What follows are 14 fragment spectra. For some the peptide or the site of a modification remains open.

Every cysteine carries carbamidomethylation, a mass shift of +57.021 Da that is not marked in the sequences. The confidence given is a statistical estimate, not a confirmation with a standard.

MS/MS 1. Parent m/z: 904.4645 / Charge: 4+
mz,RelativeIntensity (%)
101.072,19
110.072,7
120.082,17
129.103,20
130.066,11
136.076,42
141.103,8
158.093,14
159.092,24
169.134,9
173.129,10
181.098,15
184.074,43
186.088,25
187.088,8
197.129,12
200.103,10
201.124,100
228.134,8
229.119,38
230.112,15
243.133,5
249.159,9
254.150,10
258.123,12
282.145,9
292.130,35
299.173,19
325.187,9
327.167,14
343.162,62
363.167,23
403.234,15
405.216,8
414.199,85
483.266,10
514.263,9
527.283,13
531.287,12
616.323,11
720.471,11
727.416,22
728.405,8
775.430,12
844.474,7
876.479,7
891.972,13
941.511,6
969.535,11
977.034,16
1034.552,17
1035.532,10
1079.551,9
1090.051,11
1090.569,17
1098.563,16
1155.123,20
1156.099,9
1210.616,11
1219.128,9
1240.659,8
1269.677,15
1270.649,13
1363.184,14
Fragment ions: {"a2": 201.124, "b4": 414.199, "b3": 343.162, "imm Y": 136.076, "b2": 229.119, "YQ internal": 292.130, "NA internal": 186.088, "imm W": 159.092, "YQA internal": 363.167, "y8": 727.416, "y1-H2O": 129.103, "y22²⁺": 1155.123, "INA internal": 299.173, "imm Q": 101.072, "y20²⁺": 1034.552, "y21²⁺": 1098.563, "y19²⁺": 977.034, "y24²⁺": 1269.677, "y5": 403.234, "TQ internal": 230.112, "NA-CO internal": 158.093, "b5": 527.283, "y17²⁺": 891.972, "y6": 531.287, "PV internal": 197.129, "AW internal": 258.123, "y10": 969.535, "y23-NH3²⁺": 1210.616, "y21-NH3²⁺": 1090.051, "QA internal": 200.103, "y6-NH3": 514.263, "y23²⁺": 1219.128, "PVQ internal": 325.187, "PV-CO internal": 169.134, "IN internal": 228.134, "LYQ internal": 405.216, "y12": 1240.659, "y18²⁺": 941.511}
Call: DINALYQAWTQLQDAVNSLIDRDKNPVQGAAGK with an M+2 precursor
Confidence: probable, 90%
Alternatives: DINALYQ[+0.9840]AWTQLQDAVNSLIDRDKNPVQGAAGK with an M+1 precursor (outside chance, 10%)
The extra dalton could be deamidation or an isotope peak.
Mods: none | Elemental formula: C157H250N46O52 | Theoretical neutral mass: 3611.8332 Da | Bonds covered: 17 of 32 | Organism: Neurospora crassa | Order not shown by the fragments: D1-I2, Y6-W9, N17-D21, R22-D23, K24-N25, P26-V27, G29-K33

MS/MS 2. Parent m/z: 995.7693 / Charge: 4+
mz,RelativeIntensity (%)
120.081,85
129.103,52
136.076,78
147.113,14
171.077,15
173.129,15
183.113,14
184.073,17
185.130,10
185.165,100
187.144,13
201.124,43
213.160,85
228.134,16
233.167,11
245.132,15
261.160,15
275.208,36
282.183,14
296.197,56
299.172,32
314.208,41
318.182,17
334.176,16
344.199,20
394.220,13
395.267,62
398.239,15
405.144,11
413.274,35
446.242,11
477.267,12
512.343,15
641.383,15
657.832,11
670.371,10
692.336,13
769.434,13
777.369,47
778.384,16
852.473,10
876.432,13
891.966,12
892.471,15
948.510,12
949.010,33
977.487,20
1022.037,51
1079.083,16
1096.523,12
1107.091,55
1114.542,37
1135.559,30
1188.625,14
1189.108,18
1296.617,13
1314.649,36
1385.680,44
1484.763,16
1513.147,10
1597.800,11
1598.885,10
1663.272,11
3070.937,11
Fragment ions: {"a2": 185.165, "b2": 213.160, "imm F": 120.081, "imm Y": 136.076, "b4-H2O": 395.267, "b3-H2O": 296.197, "y22²⁺": 1107.091, "y1-H2O": 129.103, "y20²⁺": 1022.037, "y8": 777.369, "y14": 1385.680, "VT internal": 201.124, "b3": 314.208, "y11": 1114.542, "y2": 275.208, "y13": 1314.649, "b4": 413.274, "y19²⁺ 13C": 949.010, "LNA internal": 299.172, "y10": 977.487, "GIF internal": 318.182, "LYG internal": 334.176, "y15": 1484.763, "LN internal": 228.134, "VT-CO internal": 173.129, "b6": 641.383, "y18²⁺ 13C": 892.471, "NALV internal": 398.239, "b5": 512.343, "IF internal": 261.160, "y23²⁺": 1188.625, "y1": 147.113, "VT-H2O internal": 183.113, "b7": 769.434, "y9": 876.432, "y19²⁺": 948.510, "y4": 477.267, "y11-H2O": 1096.523, "y18²⁺": 891.966, "y13²⁺": 657.832, "TMDG internal": 405.144, "b8-H2O": 852.473}
Call: IVTVVEQTMDGTSGALYGIFLNALVASLHTVGGGESDKK with an M+2 precursor
Confidence: secure, 99%
Mods: none | Elemental formula: C175H285N45O58S | Theoretical neutral mass: 3977.0456 Da | Bonds covered: 21 of 38 | Organism: Neurospora crassa | Order not shown by the fragments: I1-V2, T8-L16, G18-I19, N22-L24, S27-L28, G32-E35, S36-D37

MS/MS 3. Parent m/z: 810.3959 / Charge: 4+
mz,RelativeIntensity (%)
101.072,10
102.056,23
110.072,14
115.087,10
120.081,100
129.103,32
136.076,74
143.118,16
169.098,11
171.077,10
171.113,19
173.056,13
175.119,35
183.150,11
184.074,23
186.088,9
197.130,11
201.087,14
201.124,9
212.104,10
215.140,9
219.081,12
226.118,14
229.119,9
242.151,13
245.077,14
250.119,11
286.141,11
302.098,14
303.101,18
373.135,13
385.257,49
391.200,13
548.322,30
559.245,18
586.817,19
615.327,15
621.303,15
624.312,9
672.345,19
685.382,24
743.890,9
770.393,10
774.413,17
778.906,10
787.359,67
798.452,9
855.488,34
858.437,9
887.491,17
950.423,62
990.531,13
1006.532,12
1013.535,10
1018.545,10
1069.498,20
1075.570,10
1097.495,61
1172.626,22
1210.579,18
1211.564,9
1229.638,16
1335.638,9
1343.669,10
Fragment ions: {"imm F": 120.081, "imm Y": 136.076, "b7": 787.359, "b8": 950.423, "b9": 1097.495, "y3": 385.257, "y1": 175.119, "y7": 855.488, "y4": 548.322, "y5": 685.382, "imm E": 102.056, "y10": 1172.626, "a9": 1069.498, "y12²⁺": 672.345, "y10²⁺": 586.817, "IG internal": 171.113, "b10": 1210.579, "b5": 559.245, "y11": 1229.638, "IG-CO internal": 143.118, "y11²⁺": 615.327, "ED internal": 245.077, "imm H": 110.072, "EA internal": 201.087, "GDE internal": 302.098, "GD internal": 173.056, "GYGL internal": 391.200, "GDEA internal": 373.135, "AVA internal": 242.151, "IGD internal": 286.141, "y15²⁺": 778.906, "GPG internal": 212.104, "y15-NH3²⁺": 770.393, "y8": 1018.545, "y9": 1075.570, "y12": 1343.669, "DL internal": 229.119, "y6": 798.452, "DL-CO internal": 201.124, "AN internal": 186.088, "b24-H2O²⁺": 1211.564}
Call: RGTEDLDYFIGDEAVAAANGPGYGLHYPIR with an M+1 precursor
Confidence: probable, 95%
Mods: none | Elemental formula: C145H213N39O46 | Theoretical neutral mass: 3236.5527 Da | Bonds covered: 17 of 29 | Organism: Neurospora crassa | Order not shown by the fragments: R1-D5, L6-D7, G11-V15, P28-I29

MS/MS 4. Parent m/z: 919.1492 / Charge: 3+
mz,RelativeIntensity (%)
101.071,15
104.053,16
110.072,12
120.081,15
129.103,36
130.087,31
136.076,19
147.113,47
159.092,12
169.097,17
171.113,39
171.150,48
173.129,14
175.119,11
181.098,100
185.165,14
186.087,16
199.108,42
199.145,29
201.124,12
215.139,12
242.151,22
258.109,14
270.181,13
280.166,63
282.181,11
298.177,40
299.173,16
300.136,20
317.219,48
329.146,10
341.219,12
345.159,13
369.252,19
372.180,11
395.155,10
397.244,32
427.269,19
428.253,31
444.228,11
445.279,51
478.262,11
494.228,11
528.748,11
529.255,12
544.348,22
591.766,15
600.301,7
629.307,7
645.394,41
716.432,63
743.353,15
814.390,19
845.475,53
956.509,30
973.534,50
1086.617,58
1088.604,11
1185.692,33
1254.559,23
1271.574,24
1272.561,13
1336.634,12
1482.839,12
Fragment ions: {"PT-H2O internal": 181.098, "PTV-H2O internal": 280.166, "y7": 716.432, "y10": 1086.617, "y8": 845.475, "y4": 445.279, "y9": 973.534, "a2": 171.150, "y3": 317.219, "y1": 147.113, "PT internal": 199.108, "y6": 645.394, "PTV internal": 298.177, "GL internal": 171.113, "y1-H2O": 129.103, "y11": 1185.692, "PTVV internal": 397.244, "y4-NH3": 428.253, "y1-NH3": 130.087, "y9-NH3": 956.509, "b2": 199.145, "b15": 1271.574, "b15-NH3": 1254.559, "y5": 544.348, "LQ internal": 242.151, "y4-H2O": 427.269, "b9": 814.390, "AP internal": 169.097, "imm M": 104.053, "AN internal": 186.087, "QGL internal": 299.173, "imm Q": 101.071, "b8": 743.353, "QE internal": 258.109, "TV-CO internal": 173.129, "VGGM internal": 345.159, "VLQ internal": 341.219, "TV internal": 201.124, "b5": 444.228, "y9-H2O²⁺": 478.262, "QEA internal": 329.146, "b7": 629.307}
Call: VVGGMANNAGQGSGAPTVVLQEATVQGLK with an M+2 precursor
Confidence: secure, 98%
Mods: none | Elemental formula: C116H197N35O40S | Theoretical neutral mass: 2752.4178 Da | Bonds covered: 16 of 28 | Organism: Neurospora crassa | Order not shown by the fragments: G3-M5, A6-N7, G10-A15, P16-V18, G27-L28

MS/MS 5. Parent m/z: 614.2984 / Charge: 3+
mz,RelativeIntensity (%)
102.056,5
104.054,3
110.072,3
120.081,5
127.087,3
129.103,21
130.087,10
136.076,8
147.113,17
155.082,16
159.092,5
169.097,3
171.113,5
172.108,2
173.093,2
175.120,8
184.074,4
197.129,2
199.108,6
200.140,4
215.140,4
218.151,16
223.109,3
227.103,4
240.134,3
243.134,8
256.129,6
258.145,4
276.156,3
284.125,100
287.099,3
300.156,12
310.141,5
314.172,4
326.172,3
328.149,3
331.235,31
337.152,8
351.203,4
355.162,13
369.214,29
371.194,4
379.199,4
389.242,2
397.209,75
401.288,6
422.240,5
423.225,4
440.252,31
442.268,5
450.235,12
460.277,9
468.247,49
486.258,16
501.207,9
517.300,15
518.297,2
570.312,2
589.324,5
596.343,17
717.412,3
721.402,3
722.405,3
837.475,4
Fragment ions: {"y1-H2O": 129.103, "y1": 147.113, "a3": 300.156, "y1-NH3": 130.087, "imm Y": 136.076, "b2": 199.108, "y5": 589.324, "a2": 171.113, "imm W": 159.092, "imm E": 102.056, "b3-H2O": 310.141, "y2-H2O": 258.145, "y6": 717.412, "y2": 276.156, "b3": 328.149, "y3": 389.242}
Call: TPETSYEEWKAELEK with an M+1 precursor
Confidence: probable, 90%
Mods: none | Elemental formula: C82H122N18O30 | Theoretical neutral mass: 1838.8574 Da | Bonds covered: 7 of 14 | Organism: Neurospora crassa | Order not shown by the fragments: T1-P2, T4-W9, A11-E12

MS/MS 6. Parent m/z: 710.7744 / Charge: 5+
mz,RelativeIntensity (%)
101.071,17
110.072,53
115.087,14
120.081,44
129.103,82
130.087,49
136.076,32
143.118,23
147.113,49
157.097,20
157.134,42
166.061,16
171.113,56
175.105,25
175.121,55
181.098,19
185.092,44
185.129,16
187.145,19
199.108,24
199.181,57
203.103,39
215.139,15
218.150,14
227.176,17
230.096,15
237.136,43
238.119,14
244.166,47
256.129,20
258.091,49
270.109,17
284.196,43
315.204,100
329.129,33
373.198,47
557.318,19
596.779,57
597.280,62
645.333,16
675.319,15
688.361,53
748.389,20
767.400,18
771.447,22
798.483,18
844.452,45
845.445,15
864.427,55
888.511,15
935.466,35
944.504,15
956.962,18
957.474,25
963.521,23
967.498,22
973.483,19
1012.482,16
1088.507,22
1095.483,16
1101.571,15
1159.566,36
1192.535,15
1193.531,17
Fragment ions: {"y3": 315.204, "y1-H2O": 129.103, "b2": 171.113, "imm H": 110.072, "y1-NH3": 130.087, "y1": 147.113, "b3": 284.196, "imm Y": 136.076, "a2": 143.118, "y9": 963.521, "y17²⁺": 956.962, "y7": 767.400, "imm Q": 101.071, "y18-NH3²⁺": 1012.482, "y2": 218.150}
Call: VAIITQGTEPTIVAIQGEDEVKEYPVHSIDPAK with an M+2 precursor
Confidence: uncertain, 60%
Alternatives: VAIITQ[+0.9840]GTEPTIVAIQGEDEVKEYPVHSIDPAK with an M+1 precursor (outside chance, 15%); VAIITQGTEPTIVAIQ[+0.9840]GEDEVKEYPVHSIDPAK with an M+1 precursor (outside chance, 15%)
The extra dalton could be deamidation or an isotope peak.
Organism: Neurospora crassa

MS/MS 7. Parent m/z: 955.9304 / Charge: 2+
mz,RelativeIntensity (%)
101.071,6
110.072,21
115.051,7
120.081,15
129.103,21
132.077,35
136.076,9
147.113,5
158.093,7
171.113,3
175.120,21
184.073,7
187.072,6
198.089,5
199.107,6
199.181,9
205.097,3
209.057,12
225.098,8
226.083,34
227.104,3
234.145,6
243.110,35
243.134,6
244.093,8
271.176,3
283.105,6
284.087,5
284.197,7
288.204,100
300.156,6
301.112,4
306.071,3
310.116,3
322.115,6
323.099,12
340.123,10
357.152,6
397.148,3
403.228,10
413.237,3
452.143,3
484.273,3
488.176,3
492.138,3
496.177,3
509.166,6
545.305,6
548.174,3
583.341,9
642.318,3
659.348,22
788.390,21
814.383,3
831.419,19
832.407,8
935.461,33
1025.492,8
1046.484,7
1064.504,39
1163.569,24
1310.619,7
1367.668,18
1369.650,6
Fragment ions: {"y2": 288.204, "y9": 1064.504, "b2": 243.110, "b2-NH3": 226.083, "y8": 935.461, "y10": 1163.569, "y6": 659.348, "y1": 175.120, "y7": 788.390, "y12": 1367.668, "imm F": 120.081, "b3-NH3": 340.123, "y3": 403.228, "EN internal": 244.093, "b2-H2O": 225.098, "y9-H2O": 1046.484, "y1-NH3": 158.093, "ADL internal": 300.156, "b3": 357.152, "NGE-H2O internal": 283.105, "imm Q": 101.071, "GE internal": 187.072, "y5": 545.305, "NGE internal": 301.112, "y2-NH3": 271.176, "b4-NH3": 397.148, "y6-NH3": 642.318, "GF internal": 205.097}
Call: NQNGEGFVEFENAADLR with an M+1 precursor
Confidence: favoured, 80%
Alternatives: NQN[+0.9840]GEGFVEFENAADLR (outside chance, 20%)
The extra dalton could be deamidation or an isotope peak.
Organism: Neurospora crassa

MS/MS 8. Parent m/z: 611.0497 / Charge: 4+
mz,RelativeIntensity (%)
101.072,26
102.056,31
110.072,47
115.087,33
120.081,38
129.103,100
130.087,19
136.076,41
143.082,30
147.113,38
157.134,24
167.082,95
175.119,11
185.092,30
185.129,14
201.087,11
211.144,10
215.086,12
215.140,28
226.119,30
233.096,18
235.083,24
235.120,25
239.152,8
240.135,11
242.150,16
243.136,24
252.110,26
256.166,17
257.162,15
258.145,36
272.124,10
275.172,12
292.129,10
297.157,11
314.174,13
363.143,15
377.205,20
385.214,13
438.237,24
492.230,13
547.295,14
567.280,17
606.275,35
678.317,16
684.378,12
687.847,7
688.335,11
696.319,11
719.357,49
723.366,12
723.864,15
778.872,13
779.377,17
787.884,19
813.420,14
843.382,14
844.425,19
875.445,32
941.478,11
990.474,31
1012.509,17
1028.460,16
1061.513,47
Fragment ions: {"y1-H2O": 129.103, "imm H": 110.072, "imm Y": 136.076, "imm F": 120.081, "y1": 147.113, "y2-NH3": 258.145, "a1": 102.056, "imm Q": 101.072, "y3": 438.237, "y1-NH3": 130.087, "y14²⁺": 844.425, "a2": 233.096, "y4": 567.280, "y8": 1028.460, "y5-H2O": 678.317, "y2-H2O": 257.162, "y6": 843.382, "PSKPH internal": 547.295, "y2": 275.172, "y11²⁺": 688.335, "y5": 696.319}
Call: EMLQNHPSKPHLANFEEYQK with an M+1 precursor
Confidence: probable, 85%
Alternatives: none of these (outside chance, 15%)
Mods: none | Elemental formula: C108H162N30O33S | Theoretical neutral mass: 2439.1641 Da | Bonds covered: 9 of 19 | Organism: Neurospora crassa | Order not shown by the fragments: E1-H6, P7-K9, P10-L12, A13-N14

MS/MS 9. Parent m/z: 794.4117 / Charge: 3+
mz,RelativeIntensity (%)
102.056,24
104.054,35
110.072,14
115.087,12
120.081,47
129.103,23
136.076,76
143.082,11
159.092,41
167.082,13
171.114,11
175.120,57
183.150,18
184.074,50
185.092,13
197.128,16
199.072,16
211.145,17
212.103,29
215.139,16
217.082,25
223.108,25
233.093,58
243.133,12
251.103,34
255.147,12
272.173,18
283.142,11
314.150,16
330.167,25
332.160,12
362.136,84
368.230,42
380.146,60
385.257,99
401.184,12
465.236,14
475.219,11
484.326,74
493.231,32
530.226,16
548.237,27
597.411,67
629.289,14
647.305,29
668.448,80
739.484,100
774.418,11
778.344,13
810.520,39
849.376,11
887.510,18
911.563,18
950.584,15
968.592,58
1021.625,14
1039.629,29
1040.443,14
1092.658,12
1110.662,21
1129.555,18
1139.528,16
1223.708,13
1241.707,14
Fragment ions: {"y7": 739.484, "y3": 385.257, "b3-H2O": 362.136, "y6": 668.448, "imm Y": 136.076, "y4": 484.326, "y5": 597.411, "b3": 380.146, "b2-H2O": 233.093, "y10": 968.592, "y1": 175.120, "imm F": 120.081, "y3-NH3": 368.230, "y8": 810.520, "imm M": 104.054, "b2": 251.103, "b4": 493.231, "PSFSEV internal": 647.305, "y11": 1039.629, "PSFSE internal": 548.237, "SE internal": 217.082, "SEL internal": 330.167, "a2": 223.108, "imm E": 102.056, "y12": 1110.662, "y9": 911.563, "LP-CO internal": 183.150, "LP internal": 211.145, "EL-CO internal": 215.139, "b10": 1139.528, "VP internal": 197.128, "PSF-H2O internal": 314.150, "SE-H2O internal": 199.072, "y10-H2O": 950.584, "a4": 465.236, "y11-H2O": 1021.625, "y13": 1241.707, "PS internal": 185.092, "PS-H2O internal": 167.082, "AA-CO internal": 115.087, "EL internal": 243.133, "y12-H2O": 1092.658, "PSF internal": 332.160, "AA internal": 143.082, "b4-H2O": 475.219}
Call: YSELPSFSEVMAAGTAAALVPIR with an M+1 precursor
Confidence: secure, 99%
Mods: none | Elemental formula: C107H170N26O33S | Theoretical neutral mass: 2379.2144 Da | Bonds covered: 15 of 22 | Organism: Neurospora crassa | Order not shown by the fragments: Y1-S2, P5-V10, P21-I22

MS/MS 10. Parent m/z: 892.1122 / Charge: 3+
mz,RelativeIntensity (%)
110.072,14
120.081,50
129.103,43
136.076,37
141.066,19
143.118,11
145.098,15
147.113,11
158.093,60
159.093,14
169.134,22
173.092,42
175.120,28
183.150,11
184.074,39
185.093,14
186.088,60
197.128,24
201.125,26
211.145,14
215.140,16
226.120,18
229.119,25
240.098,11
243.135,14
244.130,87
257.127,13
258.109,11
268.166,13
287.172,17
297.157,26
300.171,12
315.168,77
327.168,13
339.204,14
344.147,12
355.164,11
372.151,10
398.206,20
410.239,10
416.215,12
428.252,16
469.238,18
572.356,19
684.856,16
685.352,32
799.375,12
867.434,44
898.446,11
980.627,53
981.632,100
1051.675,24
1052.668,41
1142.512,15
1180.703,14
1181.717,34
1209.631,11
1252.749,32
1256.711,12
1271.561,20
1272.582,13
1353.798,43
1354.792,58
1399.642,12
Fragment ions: {"a2": 158.093, "b2": 186.088, "imm F": 120.081, "imm Y": 136.076, "y1": 175.120, "y10": 1271.561, "y9": 1142.512, "b3": 257.127, "DID internal": 344.147, "y6": 799.375, "y11": 1399.642, "AAD internal": 258.109, "y7": 898.446, "b3-NH3": 240.098, "b4": 372.151}
Call: NAADIDLFLSTLKEEDVTQTMYR with an M+1 precursor
Confidence: probable, 90%
Mods: none | Elemental formula: C116H185N29O41S | Theoretical neutral mass: 2672.3003 Da | Bonds covered: 9 of 22 | Organism: Neurospora crassa | Order not shown by the fragments: N1-A2, I5-L12, E15-D16, T18-Y22

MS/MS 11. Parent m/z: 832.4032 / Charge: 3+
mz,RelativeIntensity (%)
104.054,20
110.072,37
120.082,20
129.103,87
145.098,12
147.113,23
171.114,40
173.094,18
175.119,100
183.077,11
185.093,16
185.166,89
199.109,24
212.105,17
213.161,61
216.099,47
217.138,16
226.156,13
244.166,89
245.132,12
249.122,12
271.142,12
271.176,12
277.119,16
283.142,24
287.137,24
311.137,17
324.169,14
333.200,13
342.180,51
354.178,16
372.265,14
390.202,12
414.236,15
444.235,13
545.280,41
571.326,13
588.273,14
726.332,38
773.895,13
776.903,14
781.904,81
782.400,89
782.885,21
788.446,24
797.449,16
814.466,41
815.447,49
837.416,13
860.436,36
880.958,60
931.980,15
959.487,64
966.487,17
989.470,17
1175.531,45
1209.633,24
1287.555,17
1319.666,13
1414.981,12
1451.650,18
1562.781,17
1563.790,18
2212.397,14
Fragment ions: {"y2": 244.166, "y15²⁺ 13C": 782.400, "y1-H2O": 129.103, "y15²⁺": 781.904, "y9": 959.487, "y17²⁺": 880.958, "TGG internal": 216.099, "imm H": 110.072, "b4": 287.137, "PAN internal": 283.142, "y11": 1209.633, "y1": 147.113, "imm M": 104.054, "b2": 173.094, "y15 13C": 1563.790, "b3-H2O": 212.105, "y15": 1562.781, "PANA internal": 354.178, "y3": 372.265, "y2-H2O": 226.156, "a2": 145.098}
Call: ATGGMSGATPTPANAHLGNETGEKPK with an M+1 precursor
Confidence: probable, 85%
Alternatives: none of these (outside chance, 15%)
Mods: none | Elemental formula: C103H168N32O38S | Theoretical neutral mass: 2493.1918 Da | Bonds covered: 9 of 25 | Organism: Neurospora crassa | Order not shown by the fragments: A1-T2, M5-T9, P10-T11, P12-A15, H16-L17, G18-E23

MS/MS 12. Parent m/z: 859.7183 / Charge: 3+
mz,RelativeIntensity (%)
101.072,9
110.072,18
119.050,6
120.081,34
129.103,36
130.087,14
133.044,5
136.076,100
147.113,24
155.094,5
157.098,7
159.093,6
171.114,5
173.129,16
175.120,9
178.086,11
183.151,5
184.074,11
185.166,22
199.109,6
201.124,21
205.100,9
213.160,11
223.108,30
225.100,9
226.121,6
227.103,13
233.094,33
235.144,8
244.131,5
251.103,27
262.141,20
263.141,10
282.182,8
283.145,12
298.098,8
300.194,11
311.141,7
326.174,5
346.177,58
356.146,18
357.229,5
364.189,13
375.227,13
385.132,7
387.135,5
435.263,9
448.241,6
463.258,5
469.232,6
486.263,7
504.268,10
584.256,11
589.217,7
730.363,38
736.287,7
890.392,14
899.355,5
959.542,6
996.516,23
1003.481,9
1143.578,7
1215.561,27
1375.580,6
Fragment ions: {"imm Y": 136.076, "b3-H2O": 346.177, "y6": 730.363, "y1-H2O": 129.103, "imm F": 120.081, "b2-H2O": 233.094, "a2": 223.108, "y10": 1215.561, "b2": 251.103, "y1": 147.113, "LV-CO internal": 185.166, "SL internal": 201.124, "y2": 262.141, "PEE internal": 356.146, "imm H": 110.072, "SL-CO internal": 173.129, "y7": 890.392, "y1-NH3": 130.087, "y3": 375.227, "b3": 364.189, "PE internal": 227.103, "YF-CO internal": 283.145, "SLV internal": 300.194, "PEELD internal": 584.256, "LV internal": 213.160, "VY internal": 263.141, "y4": 504.268, "y8": 1003.481, "a4": 435.263, "SH internal": 225.100, "FG internal": 205.100, "HC internal": 298.098, "VY-CO internal": 235.144, "SLV-H2O internal": 282.182, "y4-H2O": 486.263, "YF internal": 311.141, "SHC internal": 385.132, "PEEL internal": 469.232, "y11": 1375.580, "PE-CO internal": 199.109, "PDI internal": 326.174, "b4": 463.258, "imm C(cam)": 133.044, "CPE internal": 387.135, "y2-H2O": 244.131}
Call: YSLVYFGFSHCPDICPEELDK with an M+1 precursor
Confidence: secure, 99%
Mods: only the fixed ones | Elemental formula: C117H166N26O36S2 | Theoretical neutral mass: 2575.1399 Da | Bonds covered: 12 of 20 | Organism: Neurospora crassa | Order not shown by the fragments: Y1-S2, Y5-H10, P12-D13, P16-E17

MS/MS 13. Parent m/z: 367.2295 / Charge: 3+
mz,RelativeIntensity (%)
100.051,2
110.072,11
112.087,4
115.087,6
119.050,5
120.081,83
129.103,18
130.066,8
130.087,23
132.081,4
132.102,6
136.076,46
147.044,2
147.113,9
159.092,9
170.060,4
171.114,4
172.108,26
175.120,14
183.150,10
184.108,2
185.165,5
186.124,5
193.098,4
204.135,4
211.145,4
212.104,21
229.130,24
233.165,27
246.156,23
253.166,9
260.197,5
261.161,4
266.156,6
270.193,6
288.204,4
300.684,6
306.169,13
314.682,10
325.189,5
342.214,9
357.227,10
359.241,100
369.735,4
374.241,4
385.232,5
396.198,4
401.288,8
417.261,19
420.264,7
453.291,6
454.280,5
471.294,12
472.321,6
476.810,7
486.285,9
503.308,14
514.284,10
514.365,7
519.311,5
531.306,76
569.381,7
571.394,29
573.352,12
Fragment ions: {"y3": 359.241, "imm F": 120.081, "b4": 531.306, "a2": 233.165, "y1-NH3": 172.108, "y2-NH3": 229.130, "y2": 246.156, "NP internal": 212.104, "b3": 417.261, "a4": 503.308, "b5-NH3²⁺": 306.169, "PL-CO internal": 183.150, "b4-NH3": 514.284, "b5²⁺": 314.682, "y6²⁺": 342.214, "y5": 569.381, "y8²⁺": 476.810, "y7²⁺": 420.264, "IR internal": 270.193, "y4": 472.321, "b4²⁺": 266.156, "NPL internal": 325.189, "imm R-NH3": 112.087, "LG internal": 171.114, "b2": 261.161, "PL internal": 211.145, "NP-CO internal": 184.108}
Call: FIRNPLLGR[+14.0157]
Confidence: favoured, 80%
Alternatives: none of these (outside chance, 20%)

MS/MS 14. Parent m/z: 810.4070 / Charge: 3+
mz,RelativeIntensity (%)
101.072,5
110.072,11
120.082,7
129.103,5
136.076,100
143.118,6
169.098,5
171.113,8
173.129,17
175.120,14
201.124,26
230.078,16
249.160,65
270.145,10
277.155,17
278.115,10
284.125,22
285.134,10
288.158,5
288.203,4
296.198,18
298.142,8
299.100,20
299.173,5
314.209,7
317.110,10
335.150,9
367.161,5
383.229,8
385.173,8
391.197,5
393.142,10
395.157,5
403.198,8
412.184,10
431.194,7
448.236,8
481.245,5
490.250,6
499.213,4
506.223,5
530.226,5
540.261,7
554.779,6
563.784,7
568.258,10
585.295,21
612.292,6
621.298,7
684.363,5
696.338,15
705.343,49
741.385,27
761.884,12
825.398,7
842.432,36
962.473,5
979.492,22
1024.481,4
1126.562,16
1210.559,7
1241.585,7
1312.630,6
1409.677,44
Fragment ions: {"imm Y": 136.076, "a2": 249.160, "y12²⁺": 705.343, "y12": 1409.677, "y7": 842.432, "y6": 741.385, "SL internal": 201.124, "PAD internal": 284.125, "y8": 979.492, "y4": 585.295, "NDS-H2O internal": 299.100, "LSL-H2O internal": 296.198, "SL-CO internal": 173.129, "b2": 277.155, "y9": 1126.562, "ND internal": 230.078, "y12-H2O²⁺": 696.338, "y1": 175.120, "y13²⁺": 761.884, "imm H": 110.072, "YND internal": 393.142, "NDS internal": 317.110, "SLS-H2O internal": 270.145, "FH internal": 285.134, "YN internal": 278.115, "y2": 335.150, "y3": 448.236, "y9²⁺": 563.784, "y7-NH3": 825.398, "y10": 1241.585, "imm F": 120.082, "PADF internal": 431.194, "LSL internal": 314.209, "y10²⁺": 621.298, "y11": 1312.630, "y9-H2O²⁺": 554.779, "y8²⁺": 490.250, "y10-H2O²⁺": 612.292, "b4": 506.223, "SLS internal": 288.158, "y8-H2O²⁺": 481.245, "PA internal": 169.098, "y8-NH3": 962.473, "b3": 391.197, "y5": 684.363}
Call: LYNDSLSLLPADFHTGVHLCR with an M+1 precursor
Confidence: secure, 99%
Mods: only the fixed ones | Elemental formula: C108H166N30O32S | Theoretical neutral mass: 2427.2005 Da | Bonds covered: 16 of 20 | Organism: Neurospora crassa | Order not shown by the fragments: L1-Y2, S5-L8

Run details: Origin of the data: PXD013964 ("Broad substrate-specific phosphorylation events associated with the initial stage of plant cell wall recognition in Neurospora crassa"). This sample is of Neurospora crassa origin. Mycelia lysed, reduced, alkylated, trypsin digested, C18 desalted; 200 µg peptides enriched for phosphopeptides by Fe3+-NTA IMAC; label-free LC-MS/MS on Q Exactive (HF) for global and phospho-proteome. Sample details: strain: FGSC 2489; genotype: wild type; medium: Vogel's salts, pre-grown on 2% sucrose; treatment: cellobiose; dose: 0.5%; time: 2 minute. The protein sample was treated with trypsin for digestion.